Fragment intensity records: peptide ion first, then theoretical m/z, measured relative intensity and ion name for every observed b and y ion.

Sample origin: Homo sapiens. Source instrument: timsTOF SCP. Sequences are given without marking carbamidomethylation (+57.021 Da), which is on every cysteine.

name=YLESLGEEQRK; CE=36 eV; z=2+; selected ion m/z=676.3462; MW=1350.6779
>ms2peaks
277.155 <63.5> <b2>
406.197 <78.0> <b3>
431.272 <70.5> <y3>
493.229 <100.0> <b4>
560.315 <51.6> <y4>
606.313 <37.1> <b5>
689.358 <40.9> <y5>
746.379 <45.9> <y6>
792.377 <53.5> <b7>
859.463 <39.0> <y7>
946.495 <53.5> <y8>
1075.538 <42.8> <y9>
1188.622 <30.8> <y10>

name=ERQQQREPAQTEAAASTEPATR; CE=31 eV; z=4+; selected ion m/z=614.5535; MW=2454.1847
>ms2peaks
276.167 <32.6> <y2>
337.677 <52.5> <y6(2+)>
347.204 <47.1> <y3>
444.257 <86.9> <y4>
478.239 <67.4> <b7(2+)>
487.749 <50.2> <y10(2+)>
526.765 <44.3> <b8(2+)>
542.268 <78.7> <b4>
562.284 <52.5> <b9(2+)>
573.299 <50.2> <y5>
626.313 <90.5> <b10(2+)>
670.327 <34.8> <b5>
674.347 <100.0> <y6>
676.837 <35.7> <b11(2+)>
741.358 <71.5> <b12(2+)>
761.379 <29.4> <y7>
776.877 <54.3> <b13(2+)>
812.395 <58.3> <b14(2+)>
815.389 <52.1> <y16(2+)>
826.428 <26.2> <b6>
832.416 <24.4> <y8>
847.914 <23.1> <b15(2+)>
891.430 <65.1> <b16(2+)>
903.453 <10.4> <y9>
941.954 <59.3> <b17(2+)>
974.490 <17.7> <y10>
1103.533 <14.5> <y11>

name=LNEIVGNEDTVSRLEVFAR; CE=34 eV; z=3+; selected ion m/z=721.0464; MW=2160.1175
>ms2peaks
228.134 <22.1> <b2>
357.177 <100.0> <b3>
470.261 <43.2> <b4>
489.280 <46.1> <y8(2+)>
492.293 <26.2> <y4>
569.329 <8.5> <b5>
589.338 <33.2> <y10(2+)>
621.336 <31.4> <y5>
626.351 <23.6> <b6>
646.852 <43.2> <y11(2+)>
768.394 <50.5> <y13(2+)>
796.905 <39.1> <y14(2+)>
846.439 <42.8> <y15(2+)>
869.436 <17.3> <b8>
902.981 <51.7> <y16(2+)>
967.503 <29.5> <y17(2+)>
1024.524 <39.8> <y18(2+)>

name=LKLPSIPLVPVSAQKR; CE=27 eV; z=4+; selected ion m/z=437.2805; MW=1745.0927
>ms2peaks
242.186 <26.6> <b2>
393.235 <100.0> <y7(2+)>
589.342 <30.3> <y5>
688.410 <32.6> <y6>
785.463 <32.6> <y7>
1094.668 <4.1> <y10>